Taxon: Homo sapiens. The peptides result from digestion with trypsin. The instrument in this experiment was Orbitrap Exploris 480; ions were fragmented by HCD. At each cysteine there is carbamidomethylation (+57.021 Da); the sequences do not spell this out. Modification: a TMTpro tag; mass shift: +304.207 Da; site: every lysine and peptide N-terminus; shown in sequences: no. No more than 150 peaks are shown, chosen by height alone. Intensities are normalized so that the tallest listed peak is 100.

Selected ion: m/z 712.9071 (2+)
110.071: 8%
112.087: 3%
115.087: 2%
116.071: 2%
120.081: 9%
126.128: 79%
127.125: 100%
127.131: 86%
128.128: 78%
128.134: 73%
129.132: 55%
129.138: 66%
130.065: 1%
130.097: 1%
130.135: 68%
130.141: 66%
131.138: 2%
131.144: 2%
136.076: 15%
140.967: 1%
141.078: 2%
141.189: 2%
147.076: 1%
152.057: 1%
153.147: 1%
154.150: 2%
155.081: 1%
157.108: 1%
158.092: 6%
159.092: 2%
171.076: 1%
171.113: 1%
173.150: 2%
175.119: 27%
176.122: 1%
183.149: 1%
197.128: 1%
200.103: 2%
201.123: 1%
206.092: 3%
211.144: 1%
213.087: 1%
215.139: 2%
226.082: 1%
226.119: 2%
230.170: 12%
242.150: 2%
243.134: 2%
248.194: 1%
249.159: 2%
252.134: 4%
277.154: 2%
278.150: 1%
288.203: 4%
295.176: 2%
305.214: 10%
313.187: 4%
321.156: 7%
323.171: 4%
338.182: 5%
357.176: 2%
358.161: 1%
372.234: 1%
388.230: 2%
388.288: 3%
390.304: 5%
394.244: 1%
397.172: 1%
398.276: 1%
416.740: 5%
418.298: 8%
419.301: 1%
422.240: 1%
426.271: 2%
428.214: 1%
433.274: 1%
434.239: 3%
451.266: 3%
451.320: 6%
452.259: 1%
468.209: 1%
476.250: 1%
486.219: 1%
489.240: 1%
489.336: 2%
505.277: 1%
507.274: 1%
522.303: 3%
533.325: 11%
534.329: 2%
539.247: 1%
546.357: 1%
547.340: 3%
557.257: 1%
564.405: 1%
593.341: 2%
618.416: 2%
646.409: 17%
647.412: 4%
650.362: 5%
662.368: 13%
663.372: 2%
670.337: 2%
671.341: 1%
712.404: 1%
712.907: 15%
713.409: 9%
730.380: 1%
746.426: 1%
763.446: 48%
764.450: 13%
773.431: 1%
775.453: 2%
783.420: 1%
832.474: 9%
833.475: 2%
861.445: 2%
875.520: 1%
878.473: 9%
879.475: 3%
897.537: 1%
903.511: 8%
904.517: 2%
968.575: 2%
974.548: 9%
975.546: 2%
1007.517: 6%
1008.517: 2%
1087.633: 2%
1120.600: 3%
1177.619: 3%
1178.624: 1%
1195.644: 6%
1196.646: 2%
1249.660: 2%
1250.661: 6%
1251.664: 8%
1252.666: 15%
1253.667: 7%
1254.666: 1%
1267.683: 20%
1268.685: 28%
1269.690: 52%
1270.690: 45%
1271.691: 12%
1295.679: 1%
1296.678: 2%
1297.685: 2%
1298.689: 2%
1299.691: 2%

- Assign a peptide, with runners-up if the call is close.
  LEDLGAALYR (very strong, 99%)

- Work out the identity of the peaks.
  112.087 = imm(R-NH3) | 126.128 = reporter ion | 127.125 = reporter ion | 127.131 = reporter ion | 128.128 = reporter ion | 128.134 = reporter ion | 129.132 = reporter ion | 129.138 = reporter ion | 130.135 = reporter ion | 130.141 = reporter ion | 131.138 = reporter ion | 131.144 = reporter ion | 136.076 = imm(Y) | 157.108 = y_1-H2O | 158.092 = y_1-NH3 | 175.119 = y_1 | 176.122 = y_1 isotope | 200.103 = int(GAA) | 242.150 = int(LGA) | 305.214 = tag ion | 313.187 = int(LGAA) | 321.156 = y_2-NH3 | 338.182 = y_2 | 357.176 = int(DLGA) | 358.161 = int(EDL) | 390.304 = a_1 | 418.298 = b_1 | 419.301 = b_1 isotope | 434.239 = y_3-NH3 | 451.266 = y_3 | 505.277 = y_4-NH3 | 522.303 = y_4 | 547.340 = b_2 | 593.341 = y_5 | 650.362 = y_6 | 662.368 = b_3 | 663.372 = b_3 isotope | 712.907 = parent 2+ | 713.409 = parent 2+ isotope | 746.426 = y_7-NH3 | 763.446 = y_7 | 764.450 = y_7 isotope | 775.453 = b_4 | 832.474 = b_5 | 833.475 = b_5 isotope | 861.445 = y_8-NH3 | 875.520 = a_6 | 878.473 = y_8 | 879.475 = y_8 isotope | 903.511 = b_6 | 904.517 = b_6 isotope | 974.548 = b_7 | 975.546 = b_7 isotope | 1007.517 = y_9 | 1008.517 = y_9 isotope | 1087.633 = b_8

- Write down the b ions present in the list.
  b1, b2, b3, b4, b5, b6, b7 and b8.